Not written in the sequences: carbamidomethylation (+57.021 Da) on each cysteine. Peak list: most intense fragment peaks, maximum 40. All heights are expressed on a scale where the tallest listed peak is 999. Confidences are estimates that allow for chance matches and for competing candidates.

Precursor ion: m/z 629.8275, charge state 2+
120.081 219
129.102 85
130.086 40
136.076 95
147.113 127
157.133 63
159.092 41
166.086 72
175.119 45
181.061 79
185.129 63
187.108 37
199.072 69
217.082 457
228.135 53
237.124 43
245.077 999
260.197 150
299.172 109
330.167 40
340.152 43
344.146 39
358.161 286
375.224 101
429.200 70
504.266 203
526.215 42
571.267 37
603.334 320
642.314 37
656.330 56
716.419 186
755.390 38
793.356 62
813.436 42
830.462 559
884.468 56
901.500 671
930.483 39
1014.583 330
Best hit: DELANLVEDLK (prob. 99%)
Molecular formula: C54H91N13O21
Calculated monoisotopic mass: 1257.6452 Da
Precursor error: -3.8 ppm
Share of listed intensity explained: 86%
Backbone bonds with an ion: 9 of 10
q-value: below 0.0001
Measured neutral mass: 1257.640 Da
Assignments:
120.081 219 unassigned
129.102 85 y1-H2O
130.086 40 y1-NH3
136.076 95 unassigned
147.113 127 y1
157.133 63 int. LA-CO
159.092 41 unassigned
166.086 72 unassigned
175.119 45 unassigned
181.061 79 unassigned
185.129 63 int. LA
187.108 37 unassigned
199.072 69 unassigned
217.082 457 a2
228.135 53 int. NL
237.124 43 unassigned
245.077 999 b2
260.197 150 y2
299.172 109 int. LAN
330.167 40 a3
340.152 43 b3-H2O
344.146 39 int. VED
358.161 286 b3
375.224 101 y3
429.200 70 b4
504.266 203 y4
526.215 42 b5-NH3
571.267 37 unassigned
603.334 320 y5
642.314 37 unassigned
656.330 56 b6
716.419 186 y6
755.390 38 b7
793.356 62 unassigned
813.436 42 y7-NH3
830.462 559 y7
884.468 56 y8-NH3
901.500 671 y8
930.483 39 unassigned
1014.583 330 y9

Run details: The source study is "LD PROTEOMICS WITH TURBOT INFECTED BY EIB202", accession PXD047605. Source organism: Scophthalmus maximus. Sample conditions: material: liver lipid droplets; time: 48 hours post-injection; treatment: PBS injection (control). enzyme=trypsin. Instrument and fragmentation method: Q Exactive HF, HCD.